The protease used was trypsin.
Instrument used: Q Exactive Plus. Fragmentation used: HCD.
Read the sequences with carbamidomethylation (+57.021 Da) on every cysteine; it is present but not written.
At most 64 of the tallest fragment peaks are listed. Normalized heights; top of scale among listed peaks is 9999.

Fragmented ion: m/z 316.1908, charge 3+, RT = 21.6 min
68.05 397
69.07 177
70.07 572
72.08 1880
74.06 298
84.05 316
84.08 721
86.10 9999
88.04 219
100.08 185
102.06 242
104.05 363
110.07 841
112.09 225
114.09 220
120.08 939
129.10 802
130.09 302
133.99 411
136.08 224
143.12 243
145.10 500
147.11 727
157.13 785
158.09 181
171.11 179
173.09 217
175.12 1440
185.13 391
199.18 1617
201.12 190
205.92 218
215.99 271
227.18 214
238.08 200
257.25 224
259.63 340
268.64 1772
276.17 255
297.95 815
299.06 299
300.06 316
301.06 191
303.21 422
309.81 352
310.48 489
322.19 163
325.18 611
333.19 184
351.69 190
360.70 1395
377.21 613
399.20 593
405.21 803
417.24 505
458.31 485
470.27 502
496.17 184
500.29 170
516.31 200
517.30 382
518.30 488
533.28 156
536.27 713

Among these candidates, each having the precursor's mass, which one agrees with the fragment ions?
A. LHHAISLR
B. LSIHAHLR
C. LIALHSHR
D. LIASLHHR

C fits best. Matched b and y ions stand at 2 for A, 3 for B, 7 for C and 5 for D.

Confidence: very strong, 99%
Fragment annotation: 175.12 y1; 536.27 y4; 268.64 y4²⁺; 325.18 y5²⁺; 360.70 y6²⁺; 417.24 y7²⁺; 227.18 b2; 158.09 y1-NH3; 259.63 y4-H2O²⁺; 351.69 y6-H2O²⁺; 199.18 a2; 157.13 internal-IA-CO; 185.13 internal-IA; 322.19 internal-ALH; 86.10 immonium L/I; 110.07 immonium H; 112.09 immonium R-NH3